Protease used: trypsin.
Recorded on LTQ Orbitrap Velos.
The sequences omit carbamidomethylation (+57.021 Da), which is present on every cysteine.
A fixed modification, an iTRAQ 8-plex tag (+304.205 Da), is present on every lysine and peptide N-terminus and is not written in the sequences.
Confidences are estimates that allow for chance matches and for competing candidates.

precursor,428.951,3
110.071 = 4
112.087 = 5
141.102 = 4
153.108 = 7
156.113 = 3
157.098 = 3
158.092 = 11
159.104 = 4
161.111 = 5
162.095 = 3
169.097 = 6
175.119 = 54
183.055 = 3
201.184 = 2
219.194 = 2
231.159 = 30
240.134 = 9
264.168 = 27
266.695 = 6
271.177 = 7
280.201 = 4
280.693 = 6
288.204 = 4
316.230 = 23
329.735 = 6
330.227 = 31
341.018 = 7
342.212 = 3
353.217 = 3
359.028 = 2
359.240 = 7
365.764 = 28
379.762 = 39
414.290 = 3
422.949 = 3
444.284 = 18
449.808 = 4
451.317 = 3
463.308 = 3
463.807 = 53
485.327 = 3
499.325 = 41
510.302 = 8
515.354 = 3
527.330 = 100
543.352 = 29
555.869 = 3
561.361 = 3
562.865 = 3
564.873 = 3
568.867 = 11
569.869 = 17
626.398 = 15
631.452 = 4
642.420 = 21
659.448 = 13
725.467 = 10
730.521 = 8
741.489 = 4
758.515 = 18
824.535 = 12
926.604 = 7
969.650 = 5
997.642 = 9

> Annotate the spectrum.
527.330: y5 | 175.119: y1 | 463.807: b6^2+ | 499.325: b7^2+ | 379.762: b4^2+ | 330.227: b3^2+ | 231.159: b1^2+ | 543.352: b2-NH3 | 264.168: y5^2+ | 642.420: b3-NH3 | 758.515: b4 | 626.398: y6 | 659.448: b3 | 824.535: y8 | 158.092: y1-NH3 | 725.467: y7 | 240.134: internal PAA | 997.642: b7 | 510.302: y5-NH3 | 730.521: a4 | 271.177: y2-NH3 | 359.240: y3 | 926.604: b6 | 280.693: b2^2+ | 169.097: internal PA | 969.650: a7 | 112.087: immonium R-NH3 | 741.489: b4-NH3 | 631.452: a3 | 141.102: internal PA-CO | 288.204: y2 | 555.869: b8^2+ | 353.217: internal PAAL | 342.212: y3-NH3 | 422.949: p-H2O^3+

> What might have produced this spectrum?
RVVVPAALR (confidence 99%)

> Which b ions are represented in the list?
b1, b2, b3, b4, b6, b7 and b8.

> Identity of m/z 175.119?
The peak at m/z 175.119 is y1: the last residue (R), charge 1+.

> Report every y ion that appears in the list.
y1, y2, y3, y5, y6, y7 and y8.

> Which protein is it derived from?
Uncharacterized protein (PHATRDRAFT_25375, B7FSS8), residues 117 to 125.